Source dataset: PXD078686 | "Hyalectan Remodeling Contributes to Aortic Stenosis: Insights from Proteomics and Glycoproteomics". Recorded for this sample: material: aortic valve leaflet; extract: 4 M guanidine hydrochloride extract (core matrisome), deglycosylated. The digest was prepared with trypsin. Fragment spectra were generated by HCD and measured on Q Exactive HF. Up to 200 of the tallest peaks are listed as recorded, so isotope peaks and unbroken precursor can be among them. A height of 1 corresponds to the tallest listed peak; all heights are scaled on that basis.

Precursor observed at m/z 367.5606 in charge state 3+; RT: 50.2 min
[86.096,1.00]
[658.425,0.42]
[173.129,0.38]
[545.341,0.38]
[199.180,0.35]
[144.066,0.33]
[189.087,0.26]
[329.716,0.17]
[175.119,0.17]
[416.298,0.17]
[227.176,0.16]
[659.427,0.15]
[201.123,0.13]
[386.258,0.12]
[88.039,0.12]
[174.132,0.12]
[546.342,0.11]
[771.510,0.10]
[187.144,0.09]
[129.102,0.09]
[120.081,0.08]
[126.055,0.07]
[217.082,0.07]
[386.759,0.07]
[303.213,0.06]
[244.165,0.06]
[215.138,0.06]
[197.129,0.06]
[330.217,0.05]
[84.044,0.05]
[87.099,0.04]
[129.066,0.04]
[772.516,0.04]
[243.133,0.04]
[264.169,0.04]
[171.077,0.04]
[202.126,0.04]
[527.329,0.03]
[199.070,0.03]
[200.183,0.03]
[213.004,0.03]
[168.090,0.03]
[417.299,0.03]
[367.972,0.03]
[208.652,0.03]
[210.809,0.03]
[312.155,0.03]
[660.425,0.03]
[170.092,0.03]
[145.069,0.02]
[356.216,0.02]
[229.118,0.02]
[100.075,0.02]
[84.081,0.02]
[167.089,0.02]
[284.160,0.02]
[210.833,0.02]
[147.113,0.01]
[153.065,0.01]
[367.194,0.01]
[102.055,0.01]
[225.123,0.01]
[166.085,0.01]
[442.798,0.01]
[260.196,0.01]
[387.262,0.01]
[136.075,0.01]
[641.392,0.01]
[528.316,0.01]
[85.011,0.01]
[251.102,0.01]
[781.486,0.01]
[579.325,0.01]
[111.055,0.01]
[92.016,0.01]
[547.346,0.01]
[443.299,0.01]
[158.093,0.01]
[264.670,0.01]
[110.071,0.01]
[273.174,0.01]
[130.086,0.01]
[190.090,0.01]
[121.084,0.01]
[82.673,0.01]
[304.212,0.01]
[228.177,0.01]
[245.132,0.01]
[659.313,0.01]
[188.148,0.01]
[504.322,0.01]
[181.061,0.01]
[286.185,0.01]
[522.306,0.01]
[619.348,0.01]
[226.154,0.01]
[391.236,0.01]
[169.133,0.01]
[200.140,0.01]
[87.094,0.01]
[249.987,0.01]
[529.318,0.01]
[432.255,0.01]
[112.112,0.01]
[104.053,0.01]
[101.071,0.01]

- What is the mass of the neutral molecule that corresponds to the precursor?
  From (m/z − 1.00728) × 3 we get 1099.660 Da.

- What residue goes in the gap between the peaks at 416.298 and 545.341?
  A difference of 129.043 is observed; it matches glutamate (E), residue mass 129.043.

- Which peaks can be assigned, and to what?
  147.113: y1
260.196: y2
416.298: y3
208.652: y3++
545.341: y4
273.174: y4++
658.425: y5
329.716: y5++
771.510: y6
386.258: y6++
201.123: b2
129.102: y1-H2O
130.086: y1-NH3
200.140: y3-NH3++
527.329: y4-H2O
528.316: y4-NH3
264.169: y4-H2O++
641.392: y5-NH3
312.155: b3-H2O
173.129: a2
189.087: int. SE-CO
199.070: int. SE-H2O
199.180: int. LL-CO
215.138: int. EL-CO
217.082: int. SE
225.123: int. EL-H2O
227.176: int. LL
243.133: int. EL
356.216: int. ELL
84.044: imm. E-H2O
84.081: imm. K-NH3
86.096: imm. L/I
102.055: imm. E
87.099: imm. L/I isotope
174.132: a2 isotope
190.090: int. SE-CO isotope
200.183: int. LL-CO isotope
202.126: b2 isotope
228.177: int. LL isotope
264.670: y4-H2O++ isotope
330.217: y5++ isotope
386.759: y6++ isotope
387.262: y6++ 2nd isotope
417.299: y3 isotope
529.318: y4-NH3 isotope
546.342: y4 isotope
547.346: y4 2nd isotope
659.427: y5 isotope
660.425: y5 2nd isotope
772.516: y6 isotope

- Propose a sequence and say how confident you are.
  ISELLERLK, 0.99

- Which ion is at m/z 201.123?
  The ion b2 accounts for m/z 201.123: the first 2 residues (IS), charge 1+.